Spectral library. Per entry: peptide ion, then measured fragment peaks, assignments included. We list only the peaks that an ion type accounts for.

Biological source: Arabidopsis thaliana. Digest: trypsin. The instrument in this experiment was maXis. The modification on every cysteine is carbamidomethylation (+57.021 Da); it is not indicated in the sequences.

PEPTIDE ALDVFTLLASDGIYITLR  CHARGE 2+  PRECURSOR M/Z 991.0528
300.156,57 <b3+>
362.170,25 <internal DVF>
389.250,46 <y3+>
502.336,15 <y4+>
546.290,33 <b5+>
659.381,13 <y12-NH3++>
665.394,35 <y5+>
742.410,26 <b7-H2O+>
760.427,32 <b7+>
835.504,31 <y7+>
873.508,100 <b8+>
944.546,28 <b9+>
950.537,78 <y8+>
1031.580,32 <b10+>
1037.557,73 <y9+>
1108.609,59 <y10+>
1221.682,65 <y11+>
1334.765,27 <y12+>
1335.765,41 <y12+ M+1>
P(correct): 0.99